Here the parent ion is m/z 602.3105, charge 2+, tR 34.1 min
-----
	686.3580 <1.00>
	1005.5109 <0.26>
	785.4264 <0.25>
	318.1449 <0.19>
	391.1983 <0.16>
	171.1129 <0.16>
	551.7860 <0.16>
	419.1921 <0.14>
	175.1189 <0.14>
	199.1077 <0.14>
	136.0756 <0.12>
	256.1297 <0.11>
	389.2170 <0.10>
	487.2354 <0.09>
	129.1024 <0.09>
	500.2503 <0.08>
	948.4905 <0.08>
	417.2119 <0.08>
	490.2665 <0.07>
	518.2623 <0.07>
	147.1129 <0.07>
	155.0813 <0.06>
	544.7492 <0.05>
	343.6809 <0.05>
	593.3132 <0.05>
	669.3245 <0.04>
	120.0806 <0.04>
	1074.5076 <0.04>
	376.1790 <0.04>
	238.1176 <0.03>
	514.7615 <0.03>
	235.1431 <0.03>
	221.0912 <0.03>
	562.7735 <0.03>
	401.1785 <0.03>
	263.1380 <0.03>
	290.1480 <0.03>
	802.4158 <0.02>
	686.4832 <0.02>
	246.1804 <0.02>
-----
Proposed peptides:
#1 TPGYVPNTAQR, probability 99%
Modified residues: none | Formula: C52H82N16O17 | Monoisotopic mass: 1202.6044 Da | Share of listed intensity explained: 82% | Cleavages seen: 6 of 10 | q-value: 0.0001 | Order taken from the database: P6-Q10
Identified fragments:
- 136.0756: immonium Y
- 155.0813: internal-PG
- 171.1129: a(2)
- 175.1189: y(1)
- 199.1077: b(2)
- 221.0912: internal-GY
- 235.1431: internal-YV-CO
- 238.1176: b(3)-H2O
- 256.1297: b(3)
- 263.1380: internal-YV
- 318.1449: internal-PGY
- 343.6809: y(6)++
- 391.1983: a(4)
- 401.1785: b(4)-H2O
- 417.2119: internal-PGYV
- 419.1921: b(4)
- 490.2665: a(5)
- 500.2503: b(5)-H2O
- 518.2623: b(5)
- 551.7860: y(10)++
- 686.3580: y(6)
- 785.4264: y(7)
- 948.4905: y(8)
- 1005.5109: y(9)

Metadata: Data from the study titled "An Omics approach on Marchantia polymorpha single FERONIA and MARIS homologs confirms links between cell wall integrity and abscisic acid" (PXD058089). The sample derives from Marchantia polymorpha. Conditions of this sample: run type: fraction series; material: thallus with rhizoids; pooled conditions: Tak-1, Tak-2, Mpfer-1, Mpmri-1; extract: strong cation exchange fractionation; fraction: SCX fraction 5. Proteins were proteolysed with trypsin. Instrument = Q Exactive Plus; fragmentation = HCD.